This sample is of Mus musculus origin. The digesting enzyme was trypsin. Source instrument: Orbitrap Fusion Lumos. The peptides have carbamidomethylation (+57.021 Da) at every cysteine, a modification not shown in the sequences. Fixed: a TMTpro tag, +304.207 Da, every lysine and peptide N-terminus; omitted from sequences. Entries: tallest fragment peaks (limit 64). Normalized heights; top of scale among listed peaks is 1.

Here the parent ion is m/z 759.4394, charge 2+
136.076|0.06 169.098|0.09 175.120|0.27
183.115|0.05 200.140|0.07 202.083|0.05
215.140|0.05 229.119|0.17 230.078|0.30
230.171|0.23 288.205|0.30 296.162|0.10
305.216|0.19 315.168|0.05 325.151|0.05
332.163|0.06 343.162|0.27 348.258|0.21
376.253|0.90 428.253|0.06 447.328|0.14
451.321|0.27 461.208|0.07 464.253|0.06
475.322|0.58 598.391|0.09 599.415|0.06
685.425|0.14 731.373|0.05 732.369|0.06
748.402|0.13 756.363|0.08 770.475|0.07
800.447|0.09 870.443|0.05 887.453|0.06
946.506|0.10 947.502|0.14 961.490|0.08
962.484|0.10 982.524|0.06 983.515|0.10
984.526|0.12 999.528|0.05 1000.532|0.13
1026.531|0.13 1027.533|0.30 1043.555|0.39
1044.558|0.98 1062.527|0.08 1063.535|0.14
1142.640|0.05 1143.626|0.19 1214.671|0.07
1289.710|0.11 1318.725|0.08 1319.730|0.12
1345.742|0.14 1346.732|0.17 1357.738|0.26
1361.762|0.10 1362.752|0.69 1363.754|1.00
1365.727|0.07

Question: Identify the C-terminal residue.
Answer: That is arginine (R).

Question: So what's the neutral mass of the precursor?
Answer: 1516.864 Da, obtained as 2 × (m/z − 1.00728).

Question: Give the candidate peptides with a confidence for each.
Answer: AVPPTPAYELR
Match confidence: 99%

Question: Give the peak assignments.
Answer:
y1 175.120
y2 288.205
y6 748.402
y8 946.506
y9 1043.555
b1 376.253
b2 475.322
b5 770.475
y6-NH3 731.373
y9-NH3 1026.531
a1 348.258
a2 447.328
internal PPT 296.162
internal PAY 332.163
internal PAYE 461.208
internal PPTPA 464.253
imm Y 136.076
intact tag 305.216

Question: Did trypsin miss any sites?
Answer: None present.

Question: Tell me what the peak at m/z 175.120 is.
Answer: m/z: 175.120 | Ion: y1 | Description: the last residue (R), charge 1+

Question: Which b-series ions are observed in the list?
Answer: b1, b2 and b5.

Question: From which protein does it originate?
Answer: Malonyl-CoA decarboxylase, mitochondrial (Mlycd, Q99J39), residues 46 to 56.